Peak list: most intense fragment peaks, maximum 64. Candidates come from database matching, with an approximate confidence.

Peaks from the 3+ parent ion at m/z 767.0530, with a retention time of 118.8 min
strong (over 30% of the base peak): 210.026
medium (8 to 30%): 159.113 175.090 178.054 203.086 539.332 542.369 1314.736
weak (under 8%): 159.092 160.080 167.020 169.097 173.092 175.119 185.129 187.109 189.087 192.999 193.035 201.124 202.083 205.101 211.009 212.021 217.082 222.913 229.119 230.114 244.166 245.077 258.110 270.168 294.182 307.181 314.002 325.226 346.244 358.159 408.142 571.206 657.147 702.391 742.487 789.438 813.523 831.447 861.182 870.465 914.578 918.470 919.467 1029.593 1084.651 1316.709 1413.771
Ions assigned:
346.244 → y3
542.369 → y5
742.487 → y7
813.523 → y8
914.578 → y9
1029.593 → y10
1314.736 → y13
1413.771 → y14
870.465 → y16^2
203.086 → b2
201.124 → y2-NH3
175.090 → a2
325.226 → PVK internal
408.142 → DEY internal
571.206 → DEYY internal
Possible peptides: {"AMLDEYYVGDIDTATVPVKAK": "99%"}
Mods: none; Elemental formula: C103H163N23O34S; Calculated monoisotopic mass: 2298.1454 Da; Share of listed intensity explained: 26%; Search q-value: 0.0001; Organism: Arabidopsis thaliana; Order not fixed by the main ion series: A1-M2, L3-E5, G9-I11, T15-V16, P17-V18, K19-K21

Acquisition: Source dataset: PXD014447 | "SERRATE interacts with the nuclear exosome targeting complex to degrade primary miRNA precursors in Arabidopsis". The sample was sourced from Arabidopsis thaliana. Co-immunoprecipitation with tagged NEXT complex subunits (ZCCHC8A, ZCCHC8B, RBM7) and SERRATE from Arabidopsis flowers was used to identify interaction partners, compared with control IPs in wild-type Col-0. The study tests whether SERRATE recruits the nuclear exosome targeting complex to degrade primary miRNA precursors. The proteins were cleaved with trypsin. Measured on Q Exactive.